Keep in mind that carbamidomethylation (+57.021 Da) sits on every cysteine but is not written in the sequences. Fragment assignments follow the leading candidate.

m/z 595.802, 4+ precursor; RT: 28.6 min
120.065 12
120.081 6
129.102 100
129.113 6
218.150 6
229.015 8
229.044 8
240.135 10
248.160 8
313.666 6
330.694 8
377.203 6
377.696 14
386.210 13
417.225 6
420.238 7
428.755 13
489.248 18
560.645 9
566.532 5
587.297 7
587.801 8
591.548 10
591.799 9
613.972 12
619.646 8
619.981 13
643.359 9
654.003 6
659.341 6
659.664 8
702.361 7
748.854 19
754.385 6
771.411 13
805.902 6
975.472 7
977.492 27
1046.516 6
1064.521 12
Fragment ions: y1 at 120.065, y2 at 248.160, y3 at 377.203, y12 2+ at 748.854, b5 at 643.359, b6 at 771.411, b6 2+ at 386.210, b15 3+ at 619.646, b18 3+ at 754.385, b5-NH3 2+ at 313.666, b6-NH3 2+ at 377.696, precursor-NH3 4+ at 591.548, immonium F at 120.081, immonium R at 129.113, precursor-NH3 4+ M+1 at 591.799, b15 3+ M+1 at 619.981
Potential peptides:
  KRTQEQISNVKYHEDFEKT (0.90)
Molecular formula: C103H162N30O35
Intensity explained: 34%
Bonds covered: 7 of 18
Observed mass: 2379.179 Da
Order not shown by the fragments: K1-E5, S8-D15

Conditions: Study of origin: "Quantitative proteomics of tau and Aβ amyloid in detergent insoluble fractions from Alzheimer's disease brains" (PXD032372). The sample derives from Homo sapiens. Sample conditions: material: frontal cortex; clinical group: Alzheimer's disease. Proteolysis was carried out with Lys-N. The instrument in this experiment was Orbitrap Eclipse; ions were fragmented by HCD.